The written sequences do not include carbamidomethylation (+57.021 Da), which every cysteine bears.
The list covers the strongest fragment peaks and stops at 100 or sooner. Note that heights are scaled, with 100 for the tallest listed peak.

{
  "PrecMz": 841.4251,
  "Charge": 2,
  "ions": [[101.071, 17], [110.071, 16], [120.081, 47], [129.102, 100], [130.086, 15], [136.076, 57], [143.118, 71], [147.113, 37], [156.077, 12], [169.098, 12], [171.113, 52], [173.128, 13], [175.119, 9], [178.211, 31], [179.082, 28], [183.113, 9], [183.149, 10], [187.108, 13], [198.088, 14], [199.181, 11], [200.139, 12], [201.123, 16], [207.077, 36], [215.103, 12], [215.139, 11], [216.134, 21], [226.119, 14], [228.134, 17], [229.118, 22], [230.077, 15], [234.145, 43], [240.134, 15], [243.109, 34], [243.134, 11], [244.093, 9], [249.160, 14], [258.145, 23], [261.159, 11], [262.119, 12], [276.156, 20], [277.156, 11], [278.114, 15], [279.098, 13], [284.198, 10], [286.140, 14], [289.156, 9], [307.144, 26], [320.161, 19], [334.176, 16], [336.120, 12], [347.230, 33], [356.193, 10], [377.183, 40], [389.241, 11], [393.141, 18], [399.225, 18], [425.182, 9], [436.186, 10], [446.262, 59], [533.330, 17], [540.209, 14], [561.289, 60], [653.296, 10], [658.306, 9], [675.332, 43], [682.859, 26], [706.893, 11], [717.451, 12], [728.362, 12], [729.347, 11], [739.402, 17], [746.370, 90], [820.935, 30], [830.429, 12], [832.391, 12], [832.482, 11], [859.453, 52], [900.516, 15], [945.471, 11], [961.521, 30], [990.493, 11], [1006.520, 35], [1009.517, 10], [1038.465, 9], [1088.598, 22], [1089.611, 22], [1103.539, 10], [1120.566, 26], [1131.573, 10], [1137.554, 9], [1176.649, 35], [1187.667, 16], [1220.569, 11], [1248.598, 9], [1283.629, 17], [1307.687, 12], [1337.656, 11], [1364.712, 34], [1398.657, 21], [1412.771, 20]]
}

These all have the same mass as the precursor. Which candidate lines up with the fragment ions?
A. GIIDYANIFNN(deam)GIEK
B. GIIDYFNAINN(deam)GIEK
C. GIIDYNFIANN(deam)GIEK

Result: C, GIIDYNFIANN(deam)GIEK.

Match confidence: 98%
Annotation:
147.113 → y1+
276.156 → y2+
389.241 → y3+
446.262 → y4+
561.289 → y5+
675.332 → y6+
746.370 → y7+
859.453 → y8+
1006.520 → y9+
1120.566 → y10+
1283.629 → y11+
1398.657 → y12+
171.113 → b2+
284.198 → b3+
399.225 → b4+
129.102 → y1-H2O+
130.086 → y1-NH3+
258.145 → y2-H2O+
728.362 → y7-H2O+
729.347 → y7-NH3+
990.493 → b9-NH3+
143.118 → a2+
286.140 → internal-N(deam)GI
393.141 → internal-DYN
425.182 → internal-YNF
540.209 → internal-DYNF
120.081 → imm. F
136.076 → imm. Y